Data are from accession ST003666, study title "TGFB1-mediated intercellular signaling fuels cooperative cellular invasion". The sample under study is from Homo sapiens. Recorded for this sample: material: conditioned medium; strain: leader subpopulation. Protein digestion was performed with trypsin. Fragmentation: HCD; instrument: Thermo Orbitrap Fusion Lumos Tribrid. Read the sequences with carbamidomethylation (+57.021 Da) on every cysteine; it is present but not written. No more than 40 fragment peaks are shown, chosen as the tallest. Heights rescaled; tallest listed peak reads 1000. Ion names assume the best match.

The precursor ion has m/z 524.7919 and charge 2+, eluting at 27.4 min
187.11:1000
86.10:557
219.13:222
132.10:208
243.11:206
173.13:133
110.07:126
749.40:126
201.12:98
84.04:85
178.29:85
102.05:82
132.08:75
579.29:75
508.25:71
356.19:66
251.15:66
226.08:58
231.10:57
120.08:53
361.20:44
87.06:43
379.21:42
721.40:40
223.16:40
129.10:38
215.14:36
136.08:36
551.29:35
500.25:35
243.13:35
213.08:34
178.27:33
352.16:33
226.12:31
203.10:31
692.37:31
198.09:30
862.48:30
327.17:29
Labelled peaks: 187.11 = y_2 +PA, 251.15 = b_2 +HL, 379.21 = b_3 +Q, 508.25 = b_4 +E, 579.29 = b_5 +A, 692.37 = b_6 +L, 749.40 = b_7 +G, 862.48 = b_8 +L, 361.20 = b_3-H2O, 223.16 = a_2, 551.29 = a_5, 721.40 = a_7, 84.04 = immonium E-H2O, 86.10 = immonium L/I, 102.05 = immonium E, 110.07 = immonium H
Best match: HLQEALGLPA
Assignment confidence: 0.99
Theoretical neutral mass: 1047.5713 Da; Explained intensity: 59%; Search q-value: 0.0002; Species: Homo sapiens; Observed mass: 1047.569 Da; Termini: one end was not made by the enzyme